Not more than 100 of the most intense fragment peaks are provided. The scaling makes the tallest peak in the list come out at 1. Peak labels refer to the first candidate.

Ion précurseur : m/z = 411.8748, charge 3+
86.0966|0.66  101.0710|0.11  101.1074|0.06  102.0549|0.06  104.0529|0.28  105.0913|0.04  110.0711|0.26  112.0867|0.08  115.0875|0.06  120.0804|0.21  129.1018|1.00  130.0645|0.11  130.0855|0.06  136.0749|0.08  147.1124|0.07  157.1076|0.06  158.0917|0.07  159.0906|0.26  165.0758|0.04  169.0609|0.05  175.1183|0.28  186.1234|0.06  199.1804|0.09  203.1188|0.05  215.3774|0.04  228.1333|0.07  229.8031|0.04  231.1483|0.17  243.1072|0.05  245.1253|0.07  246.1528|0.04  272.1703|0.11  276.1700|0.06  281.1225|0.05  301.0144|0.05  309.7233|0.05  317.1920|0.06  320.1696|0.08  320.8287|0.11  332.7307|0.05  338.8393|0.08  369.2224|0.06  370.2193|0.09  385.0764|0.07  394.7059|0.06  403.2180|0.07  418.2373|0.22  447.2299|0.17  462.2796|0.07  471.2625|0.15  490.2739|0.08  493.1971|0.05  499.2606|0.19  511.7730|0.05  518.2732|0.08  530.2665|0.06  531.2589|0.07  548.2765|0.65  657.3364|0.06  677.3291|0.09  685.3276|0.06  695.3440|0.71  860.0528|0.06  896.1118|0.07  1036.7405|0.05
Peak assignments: 175.12 [y1]; 246.15 [y2]; 317.19 [y3]; 418.24 [y4]; 370.22 [b3]; 499.26 [b4]; 157.11 [y1-H2O]; 158.09 [y1-NH3]; 120.08 [b2-NH3++]; 471.26 [a4]; 102.05 [immonium E]; 104.05 [immonium M]; 112.09 [immonium R-NH3]; 159.09 [immonium W]
Leading candidate: RVNEWMTAAR
Match confidence: high
Mass error: -4.7 ppm
Intensity explained: 24%
Backbone bonds with an ion: 6 of 9
From protein: Protein argonaute (NITMOv2_3729, A0A0K2GGQ5)
Residues: 55-64
Taxon: Nitrospira moscoviensis
Observed mass: 1232.603 Da
Order not fixed by the main ion series: R1-N3, W5-M6

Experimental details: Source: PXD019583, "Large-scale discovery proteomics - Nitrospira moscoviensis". Sample organism: Nitrospira moscoviensis. Sample conditions: run type: fraction series; strain: M-1; genome: NZ_CP011801.1; material: cells; medium: NOB mineral salts medium with nitrite; setting: membrane bioreactor, steady state; extract: soluble protein fraction, high pH reversed-phase fractionated; fraction: high pH fraction 6. The proteins underwent trypsin digestion. Tandem mass spectra were obtained on Q Exactive.